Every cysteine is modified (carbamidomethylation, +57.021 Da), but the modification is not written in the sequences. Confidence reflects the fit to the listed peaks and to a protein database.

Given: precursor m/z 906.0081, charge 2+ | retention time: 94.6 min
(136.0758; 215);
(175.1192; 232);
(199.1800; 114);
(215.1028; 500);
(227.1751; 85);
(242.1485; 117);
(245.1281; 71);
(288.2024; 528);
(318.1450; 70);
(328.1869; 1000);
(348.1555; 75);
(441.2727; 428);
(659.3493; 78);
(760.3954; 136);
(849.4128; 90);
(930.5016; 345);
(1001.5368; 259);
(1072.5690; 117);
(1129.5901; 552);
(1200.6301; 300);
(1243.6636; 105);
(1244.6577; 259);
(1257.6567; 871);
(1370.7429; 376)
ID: DVLIIGAGAAGLTAANDLR
ID confidence: almost certain
Other contenders: n/a
Modifications: none
Chemical formula: C78H135N23O26
Calculated monoisotopic mass: 1809.9949 Da
Precursor mass error: +3.7 ppm
Intensity explained: 87%
Bonds covered: 13 of 18
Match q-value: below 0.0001
Precursor neutral mass: 1810.002 Da
Labelled peaks:
175.1192	y1
288.2024	y2
659.3493	y6
760.3954	y7
930.5016	y9
1001.5368	y10
1072.5690	y11
1129.5901	y12
1200.6301	y13
1257.6567	y14
1370.7429	y15
215.1028	b2
328.1869	b3
441.2727	b4
199.1800	LI-CO internal
227.1751	LI internal
242.1485	IGA internal

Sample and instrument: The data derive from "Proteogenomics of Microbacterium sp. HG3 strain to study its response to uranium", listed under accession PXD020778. The sample originates from Microbacterium sp. Recorded for this sample: strain: HG3. Enzymatic digestion was performed using trypsin. Spectrometer: Q Exactive HF.